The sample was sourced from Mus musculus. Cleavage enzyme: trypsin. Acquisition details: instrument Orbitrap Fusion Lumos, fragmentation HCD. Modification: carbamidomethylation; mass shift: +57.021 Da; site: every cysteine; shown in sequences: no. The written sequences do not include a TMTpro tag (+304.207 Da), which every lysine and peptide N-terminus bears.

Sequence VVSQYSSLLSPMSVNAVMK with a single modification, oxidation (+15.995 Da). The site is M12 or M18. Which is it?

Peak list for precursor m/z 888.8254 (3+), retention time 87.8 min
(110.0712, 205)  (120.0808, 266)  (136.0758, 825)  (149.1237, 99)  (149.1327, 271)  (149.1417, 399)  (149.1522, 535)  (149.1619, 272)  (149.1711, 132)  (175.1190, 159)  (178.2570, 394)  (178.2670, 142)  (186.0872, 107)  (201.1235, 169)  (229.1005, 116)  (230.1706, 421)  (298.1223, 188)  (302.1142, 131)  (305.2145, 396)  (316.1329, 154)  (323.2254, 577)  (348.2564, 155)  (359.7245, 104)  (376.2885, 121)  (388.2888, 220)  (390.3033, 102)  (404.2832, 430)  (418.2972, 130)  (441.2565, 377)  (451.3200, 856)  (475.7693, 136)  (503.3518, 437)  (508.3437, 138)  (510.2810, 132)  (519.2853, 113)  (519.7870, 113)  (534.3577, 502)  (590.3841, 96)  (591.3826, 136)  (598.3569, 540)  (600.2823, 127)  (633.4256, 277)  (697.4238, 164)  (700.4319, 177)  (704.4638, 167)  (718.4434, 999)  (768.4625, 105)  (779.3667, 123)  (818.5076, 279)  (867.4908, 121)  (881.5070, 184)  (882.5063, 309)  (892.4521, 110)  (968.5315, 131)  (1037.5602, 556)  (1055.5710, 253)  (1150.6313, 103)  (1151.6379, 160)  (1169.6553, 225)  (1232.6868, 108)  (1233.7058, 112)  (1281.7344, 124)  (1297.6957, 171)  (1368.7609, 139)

y_2 at 598.3569, y_3 at 697.4238 and y_5 at 882.5063 will fit M18 but will not fit M12. The modification resides on M18; written in full, VVSQYSSLLSPMSVNAVM[Oxidation]K.

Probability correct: 0.99
Ions assigned:
  136.0758 imm(Y)
  186.0872 internal-NA
  201.1235 internal-SL
  229.1005 internal-PM
  298.1223 internal-SPM-H2O
  305.2145 cleaved tag
  316.1329 internal-SPM
  376.2885 a_1
  404.2832 b_1
  451.3200 y_1
  503.3518 b_2
  534.3577 y_2-CH4SO
  590.3841 b_3
  598.3569 y_2
  600.2823 internal-PMSVNA
  633.4256 y_3-CH4SO
  697.4238 y_3
  700.4319 b_4-H2O
  704.4638 y_4-CH4SO
  718.4434 b_4
  768.4625 y_4
  818.5076 y_5-CH4SO
  867.4908 prec-CH4SO+++
  881.5070 b_5
  882.5063 y_5
  968.5315 b_6
  1037.5602 b_7-H2O
  1055.5710 b_7
  1151.6379 b_8-NH3
  1281.7344 b_9
  1368.7609 b_10